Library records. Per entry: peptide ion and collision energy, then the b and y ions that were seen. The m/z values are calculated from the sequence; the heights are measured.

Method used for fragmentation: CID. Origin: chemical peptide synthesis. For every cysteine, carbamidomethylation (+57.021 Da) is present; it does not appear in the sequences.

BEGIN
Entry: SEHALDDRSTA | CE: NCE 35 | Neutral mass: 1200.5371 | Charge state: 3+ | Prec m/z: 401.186
[664.290,312] "y6"
[653.289,31] "b6"
[557.760,344] "y10^2"
[556.752,1000] "b10^2"
[549.263,219] "y5"
[538.262,188] "b5"
[506.228,156] "b9^2"
[493.239,94] "y9^2"
[462.712,94] "b8^2"
[434.236,62] "y4"
[425.178,62] "b4"
[389.190,812] "y7^2"
[384.662,94] "b7^2"
[332.648,188] "y6^2"
[327.148,281] "b6^2"
[269.635,188] "b5^2"
END

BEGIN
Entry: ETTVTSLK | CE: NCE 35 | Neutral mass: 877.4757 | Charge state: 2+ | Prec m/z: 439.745
[749.440,20] "y7"
[648.393,70] "y6"
[547.345,80] "y5"
[448.277,1000] "y4"
[431.214,310] "b4"
[375.224,10] "y7^2"
[347.229,240] "y3"
[324.700,60] "y6^2"
[260.197,30] "y2"
[231.098,20] "b2"
[147.113,30] "y1"
END

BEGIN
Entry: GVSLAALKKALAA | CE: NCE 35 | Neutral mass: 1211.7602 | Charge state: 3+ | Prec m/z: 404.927
[578.377,35] "y12^2"
[562.364,474] "b12^2"
[528.842,1000] "y11^2"
[485.326,88] "y10^2"
[428.784,105] "y9^2"
[393.266,35] "y8^2"
[157.097,246] "b2"
END

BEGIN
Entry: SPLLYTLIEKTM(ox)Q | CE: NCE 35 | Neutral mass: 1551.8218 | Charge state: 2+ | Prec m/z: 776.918
[1406.760,320] "b12"
[1368.744,20] "y11"
[1259.725,310] "b11"
[1255.660,110] "y10"
[1158.677,200] "b10"
[1142.576,720] "y9"
[1030.582,560] "b9"
[979.513,800] "y8"
[901.539,590] "b8"
[878.465,520] "y7"
[788.455,260] "b7"
[765.381,740] "y6"
[733.402,40] "y12^2"
[703.884,200] "b12^2"
[684.876,50] "y11^2"
[675.371,260] "b6"
[652.297,1000] "y5"
[630.366,70] "b11^2"
[574.324,350] "b5"
[571.792,20] "y9^2"
[523.254,700] "y4"
[411.260,250] "b4"
[395.159,170] "y3"
[383.194,80] "y6^2"
[298.176,140] "b3"
[294.112,140] "y2"
END

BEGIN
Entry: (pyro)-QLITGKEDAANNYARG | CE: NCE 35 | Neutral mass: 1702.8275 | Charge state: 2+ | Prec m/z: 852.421
[1472.702,10] "b14"
[1366.635,70] "y13"
[1265.587,230] "y12"
[1238.601,30] "b12"
[1208.565,100] "y11"
[1124.558,40] "b11"
[1080.470,1000] "y10"
[1010.515,30] "b10"
[951.428,650] "y9"
[939.478,50] "b9"
[868.441,320] "b8"
[836.401,810] "y8"
[814.905,490] "b15^2"
[765.364,490] "y7"
[753.414,310] "b7"
[740.363,290] "y14^2"
[736.854,100] "b14^2"
[701.336,30] "b13^2"
[694.327,380] "y6"
[683.821,580] "y13^2"
[633.297,360] "y12^2"
[624.372,90] "b6"
[619.804,20] "b12^2"
[604.786,80] "y11^2"
[580.284,170] "y5"
[562.783,20] "b11^2"
[540.739,10] "y10^2"
[505.761,20] "b10^2"
[496.277,70] "b5"
[470.243,30] "b9^2"
[466.241,130] "y4"
[439.255,180] "b4"
[434.724,70] "b8^2"
[418.704,10] "y8^2"
[338.207,50] "b3"
[303.178,70] "y3"
END

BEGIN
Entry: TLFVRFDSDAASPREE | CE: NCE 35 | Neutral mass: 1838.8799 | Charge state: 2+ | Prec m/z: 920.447
[1407.690,20] "b13"
[1310.638,110] "b12"
[1223.605,210] "b11"
[1152.568,60] "b10"
[1081.531,1000] "b9"
[1076.449,60] "y10"
[961.422,480] "y9"
[879.472,630] "b7"
[874.390,70] "y8"
[846.921,250] "b15^2"
[813.381,40] "y14^2"
[782.399,90] "b14^2"
[764.445,10] "b6"
[759.363,980] "y7"
[739.847,10] "y13^2"
[704.349,20] "b13^2"
[690.313,20] "y12^2"
[688.326,80] "y6"
[617.377,170] "b5"
[612.306,40] "b11^2"
[530.257,110] "y4"
[362.207,20] "b3"
END

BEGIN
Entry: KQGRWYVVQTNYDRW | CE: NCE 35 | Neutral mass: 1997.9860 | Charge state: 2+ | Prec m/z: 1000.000
[1638.802,800] "b13"
[1529.717,240] "y11"
[1523.775,30] "b12"
[1360.712,60] "b11"
[1343.638,180] "y10"
[1246.669,30] "b10"
[1180.575,120] "y9"
[1145.621,110] "b9"
[1081.506,170] "y8"
[1017.563,140] "b8"
[982.438,600] "y7"
[935.953,100] "y14^2"
[918.494,130] "b7"
[897.955,1000] "b14^2"
[871.924,140] "y13^2"
[854.379,130] "y6"
[843.413,60] "y12^2"
[819.426,140] "b6"
[762.391,40] "b12^2"
[753.331,60] "y5"
[680.860,10] "b11^2"
[656.363,30] "b5"
[639.289,50] "y4"
[476.225,20] "y3"
[470.283,90] "b4"
[361.198,370] "y2"
END

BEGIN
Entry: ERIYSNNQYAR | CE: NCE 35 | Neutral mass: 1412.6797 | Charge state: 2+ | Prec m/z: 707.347
[1239.575,110] "b10"
[1168.538,50] "b9"
[1128.543,190] "y9"
[1015.459,170] "y8"
[1005.475,90] "b8"
[877.416,40] "b7"
[852.396,170] "y7"
[765.364,60] "y6"
[763.373,30] "b6"
[651.321,40] "y5"
[649.330,10] "b5"
[642.826,1000] "y10^2"
[584.773,10] "b9^2"
[562.298,40] "b4"
[537.278,30] "y4"
[503.241,20] "b8^2"
[439.212,10] "b7^2"
[409.219,30] "y3"
[399.235,10] "b3"
[382.190,20] "b6^2"
[286.151,40] "b2"
[246.156,10] "y2"
END

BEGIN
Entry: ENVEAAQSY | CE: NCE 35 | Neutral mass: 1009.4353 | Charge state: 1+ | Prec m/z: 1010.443
[829.369,1000] "b8"
[767.357,100] "y7"
[742.337,870] "b7"
[668.289,160] "y6"
[614.278,600] "b6"
[543.241,250] "b5"
[539.246,160] "y5"
[472.204,60] "b4"
[468.209,100] "y4"
[397.172,110] "y3"
[343.161,50] "b3"
END

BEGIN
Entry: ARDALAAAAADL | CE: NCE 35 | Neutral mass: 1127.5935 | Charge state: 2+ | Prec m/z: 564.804
[997.506,150] "b11"
[901.463,30] "y10"
[882.479,480] "b10"
[811.442,390] "b9"
[786.436,20] "y9"
[740.405,510] "b8"
[715.398,50] "y8"
[669.368,340] "b7"
[602.314,80] "y7"
[598.331,190] "b6"
[531.277,120] "y6"
[529.285,120] "y11^2"
[527.294,260] "b5"
[499.257,1000] "b11^2"
[460.240,190] "y5"
[441.743,960] "b10^2"
[414.210,40] "b4"
[406.225,470] "b9^2"
[389.203,200] "y4"
[370.706,190] "b8^2"
[343.172,40] "b3"
[335.188,10] "b7^2"
[318.166,100] "y3"
[247.129,260] "y2"
END

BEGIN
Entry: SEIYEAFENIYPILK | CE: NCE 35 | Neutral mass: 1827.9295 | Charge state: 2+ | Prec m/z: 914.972
[1682.831,150] "b14"
[1569.747,90] "b13"
[1499.778,60] "y12"
[1456.663,20] "b12"
[1359.610,970] "b11"
[1336.715,160] "y11"
[1207.672,260] "y10"
[1196.547,630] "b10"
[1136.635,380] "y9"
[1083.463,70] "b9"
[989.567,290] "y8"
[969.420,130] "b8"
[860.524,300] "y7"
[840.377,120] "b7"
[806.935,40] "y13^2"
[750.393,50] "y12^2"
[746.481,80] "y6"
[693.309,100] "b6"
[633.397,700] "y5"
[622.272,50] "b5"
[604.340,40] "y10^2"
[493.229,20] "b4"
[470.334,1000] "y4"
[373.281,20] "y3"
[330.166,20] "b3"
[260.197,20] "y2"
END